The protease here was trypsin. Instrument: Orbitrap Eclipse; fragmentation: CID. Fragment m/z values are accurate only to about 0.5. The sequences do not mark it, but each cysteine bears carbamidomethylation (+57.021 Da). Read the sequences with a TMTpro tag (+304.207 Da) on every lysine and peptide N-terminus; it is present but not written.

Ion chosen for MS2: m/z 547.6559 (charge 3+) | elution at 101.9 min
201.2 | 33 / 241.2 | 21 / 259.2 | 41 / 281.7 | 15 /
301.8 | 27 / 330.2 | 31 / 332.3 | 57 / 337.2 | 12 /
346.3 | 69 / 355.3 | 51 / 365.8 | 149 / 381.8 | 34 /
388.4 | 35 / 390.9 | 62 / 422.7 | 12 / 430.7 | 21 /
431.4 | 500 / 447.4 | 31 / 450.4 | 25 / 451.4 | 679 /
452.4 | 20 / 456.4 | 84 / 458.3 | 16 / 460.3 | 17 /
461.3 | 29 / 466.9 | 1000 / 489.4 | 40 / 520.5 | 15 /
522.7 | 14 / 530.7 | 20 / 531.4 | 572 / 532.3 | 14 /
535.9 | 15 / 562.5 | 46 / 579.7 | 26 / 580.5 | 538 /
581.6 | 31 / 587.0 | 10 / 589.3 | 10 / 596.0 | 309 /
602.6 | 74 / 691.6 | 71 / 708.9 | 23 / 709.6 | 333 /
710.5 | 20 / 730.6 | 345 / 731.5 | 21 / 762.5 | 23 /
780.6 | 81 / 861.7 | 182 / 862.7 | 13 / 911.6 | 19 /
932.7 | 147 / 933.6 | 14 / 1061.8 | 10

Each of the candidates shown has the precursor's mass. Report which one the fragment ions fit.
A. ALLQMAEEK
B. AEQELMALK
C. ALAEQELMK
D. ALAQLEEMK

The answer is A. Counting the matched b and y ions gives 15 for A, 2 for B, 2 for C and 2 for D.

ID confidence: 99%
Peak identities: 355.3 y3++ | 365.8 b4++ | 381.8 y4-H2O++ | 390.9 y4++ | 431.4 b5++ | 447.4 y5-H2O++ | 451.4 y1 | 452.4 y1 13C | 456.4 y5++ | 466.9 b6++ | 489.4 b2 | 531.4 b7++ | 562.5 y2-H2O | 580.5 y2 | 581.6 y2 13C | 596.0 b8++ | 602.6 b3 | 691.6 y3-H2O | 709.6 y3 | 710.5 y3 13C | 730.6 b4 | 731.5 b4 13C | 762.5 y4-H2O | 780.6 y4 | 861.7 b5 | 862.7 b5 13C | 911.6 y5 | 932.7 b6 | 933.6 b6 13C